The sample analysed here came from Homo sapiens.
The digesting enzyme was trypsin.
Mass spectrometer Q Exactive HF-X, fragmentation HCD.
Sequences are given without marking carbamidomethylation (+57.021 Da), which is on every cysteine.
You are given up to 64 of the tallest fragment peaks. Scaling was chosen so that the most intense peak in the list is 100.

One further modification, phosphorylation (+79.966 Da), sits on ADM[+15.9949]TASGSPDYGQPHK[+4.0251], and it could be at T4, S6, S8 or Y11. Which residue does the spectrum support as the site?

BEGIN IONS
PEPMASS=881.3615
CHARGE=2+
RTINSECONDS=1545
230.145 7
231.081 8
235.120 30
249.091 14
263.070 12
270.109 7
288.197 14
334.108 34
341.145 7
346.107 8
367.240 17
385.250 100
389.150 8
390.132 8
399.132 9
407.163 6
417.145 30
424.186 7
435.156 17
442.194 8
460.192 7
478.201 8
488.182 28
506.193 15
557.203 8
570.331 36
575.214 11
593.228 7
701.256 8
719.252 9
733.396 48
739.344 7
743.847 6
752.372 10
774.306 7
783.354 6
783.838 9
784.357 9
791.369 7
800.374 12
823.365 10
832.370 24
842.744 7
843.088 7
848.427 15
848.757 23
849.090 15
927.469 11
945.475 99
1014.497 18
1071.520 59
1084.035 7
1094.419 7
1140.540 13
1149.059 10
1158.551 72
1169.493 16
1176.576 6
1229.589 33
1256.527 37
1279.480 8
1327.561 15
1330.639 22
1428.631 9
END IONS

For b6 at 593.228 and y10 at 1169.493, S8 gives a match and placement on S6 gives none. Judged by y6 at 733.396, y7 at 848.427 and y8 at 945.475, the fit is to S8 and not to Y11. A modification at S8 accounts for b4 at 435.156, y10 at 1169.493 and y11 at 1256.527, whereas one at T4 does not. The modification is located at S8, i.e. ADM[+15.9949]TASGS[+79.9663]PDYGQPHK[+4.0251].

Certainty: almost certain
Assigned peaks: 231.081 internal-M[+15.9949]T-H2O, 235.120 internal-PH, 249.091 internal-M[+15.9949]T, 263.070 internal-DM[+15.9949], 270.109 b3-CH4SO, 288.197 y2, 334.108 b3, 367.240 y3-H2O, 385.250 y3, 407.163 a4, 417.145 b4-H2O, 435.156 b4, 442.194 b5-CH4SO, 478.201 a5, 488.182 b5-H2O, 506.193 b5, 570.331 y5, 575.214 b6-H2O, 593.228 b6, 733.396 y6, 739.344 y14-H3PO4++, 832.370 precursor-H3PO4++, 848.427 y7, 927.469 y8-H2O, 945.475 y8, 1014.497 y9-H3PO4, 1071.520 y10-H3PO4, 1094.419 b11-H3PO4, 1158.551 y11-H3PO4, 1169.493 y10, 1229.589 y12-H3PO4, 1256.527 y11, 1327.561 y12, 1330.639 y13-H3PO4